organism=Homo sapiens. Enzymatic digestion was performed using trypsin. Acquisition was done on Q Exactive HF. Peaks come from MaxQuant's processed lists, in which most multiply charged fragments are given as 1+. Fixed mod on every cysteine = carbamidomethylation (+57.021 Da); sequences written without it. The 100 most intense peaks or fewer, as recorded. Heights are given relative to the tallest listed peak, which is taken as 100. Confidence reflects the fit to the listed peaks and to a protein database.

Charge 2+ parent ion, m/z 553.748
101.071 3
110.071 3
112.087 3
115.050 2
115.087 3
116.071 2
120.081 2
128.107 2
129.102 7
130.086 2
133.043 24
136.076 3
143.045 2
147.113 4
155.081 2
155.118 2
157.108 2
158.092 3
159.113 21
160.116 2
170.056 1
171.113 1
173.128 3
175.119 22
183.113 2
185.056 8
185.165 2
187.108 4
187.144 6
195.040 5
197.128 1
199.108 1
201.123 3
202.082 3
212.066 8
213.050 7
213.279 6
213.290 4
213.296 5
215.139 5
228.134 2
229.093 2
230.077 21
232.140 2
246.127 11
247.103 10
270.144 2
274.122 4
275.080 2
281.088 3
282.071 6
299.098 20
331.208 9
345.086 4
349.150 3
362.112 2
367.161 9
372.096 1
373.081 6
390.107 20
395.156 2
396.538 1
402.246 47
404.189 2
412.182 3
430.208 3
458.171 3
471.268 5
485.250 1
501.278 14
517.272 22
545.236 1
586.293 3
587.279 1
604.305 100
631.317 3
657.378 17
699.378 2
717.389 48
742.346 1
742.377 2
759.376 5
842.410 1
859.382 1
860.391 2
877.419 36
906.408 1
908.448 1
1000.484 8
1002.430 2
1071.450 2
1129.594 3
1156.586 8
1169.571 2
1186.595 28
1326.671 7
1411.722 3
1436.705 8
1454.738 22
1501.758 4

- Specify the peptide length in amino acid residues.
  10 residues long.

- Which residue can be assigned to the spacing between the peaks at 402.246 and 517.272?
  They sit 115.026 apart, and that matches aspartate (D) (residue mass 115.027).

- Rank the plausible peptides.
  DNCLSDAGVR 0.99

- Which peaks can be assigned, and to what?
  imm. R-NH3 (112.09) | imm. C(cam) (133.04) | y1-H2O (157.11) | y1-NH3 (158.09) | int. LS-CO (173.13) | y1 (175.12) | int. LS-H2O (183.11) | int. LS (201.12) | a2 (202.08) | b2-H2O (212.07) | b2-NH3 (213.05) | int. AGV (228.13) | b2 (230.08) | int. CL-CO (246.13) | int. CL (274.12) | int. NC (275.08) | y3 (331.21) | a3 (362.11) | b3-H2O (372.10) | b3-NH3 (373.08) | b3 (390.11) | y4 (402.25) | y8-H2O(2+) (430.21) | y5 (517.27) | p-NH3(2+) (545.24) | y6-H2O (586.29) | y6-NH3 (587.28) | y6 (604.31) | y7-H2O (699.38) | y7 (717.39) | y8-NH3 (860.39) | y8 (877.42)